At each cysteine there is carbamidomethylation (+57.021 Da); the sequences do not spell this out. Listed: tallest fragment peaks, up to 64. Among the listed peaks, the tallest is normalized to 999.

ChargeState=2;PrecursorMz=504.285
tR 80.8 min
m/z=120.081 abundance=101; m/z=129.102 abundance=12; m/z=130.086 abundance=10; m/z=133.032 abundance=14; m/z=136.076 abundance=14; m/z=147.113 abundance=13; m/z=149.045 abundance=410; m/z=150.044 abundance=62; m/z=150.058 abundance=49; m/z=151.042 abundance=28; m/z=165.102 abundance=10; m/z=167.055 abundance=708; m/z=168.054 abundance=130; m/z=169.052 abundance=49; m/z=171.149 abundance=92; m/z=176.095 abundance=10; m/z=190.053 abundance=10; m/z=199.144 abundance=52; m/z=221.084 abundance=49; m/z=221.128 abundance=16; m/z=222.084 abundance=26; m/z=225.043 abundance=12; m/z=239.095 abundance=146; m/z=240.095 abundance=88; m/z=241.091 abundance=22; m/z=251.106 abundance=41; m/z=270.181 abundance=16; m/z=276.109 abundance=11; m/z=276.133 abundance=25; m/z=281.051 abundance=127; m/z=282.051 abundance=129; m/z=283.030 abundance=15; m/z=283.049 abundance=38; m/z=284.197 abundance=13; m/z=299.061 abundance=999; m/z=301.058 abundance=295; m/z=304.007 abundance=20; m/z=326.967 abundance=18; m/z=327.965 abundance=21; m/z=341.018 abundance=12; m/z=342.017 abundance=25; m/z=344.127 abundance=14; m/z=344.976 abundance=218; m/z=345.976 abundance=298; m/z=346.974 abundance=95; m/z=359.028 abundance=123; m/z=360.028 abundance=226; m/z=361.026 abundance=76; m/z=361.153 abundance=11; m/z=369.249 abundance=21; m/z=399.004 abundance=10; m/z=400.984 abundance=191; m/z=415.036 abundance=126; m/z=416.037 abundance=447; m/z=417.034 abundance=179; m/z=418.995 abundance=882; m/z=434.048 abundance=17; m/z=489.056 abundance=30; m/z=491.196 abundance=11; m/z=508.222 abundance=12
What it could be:
#1 VVLGIFQTM - 0.60
#2 other - 0.40
Peak labels:
immonium F: 120.081
y1+: 150.058
a2+: 171.149
b2+: 199.144
y2+: 251.106
y3-H2O+: 361.153
b4+: 369.249
y4-H2O+: 508.222

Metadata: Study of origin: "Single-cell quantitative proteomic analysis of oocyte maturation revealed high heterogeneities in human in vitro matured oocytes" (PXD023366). This sample is of Homo sapiens origin. Sample conditions: material: oocyte (single cell); time: germinal vesicle stage; treatment: none (immature). Protein digestion was performed with trypsin. Acquisition details: instrument Q Exactive HF, fragmentation HCD.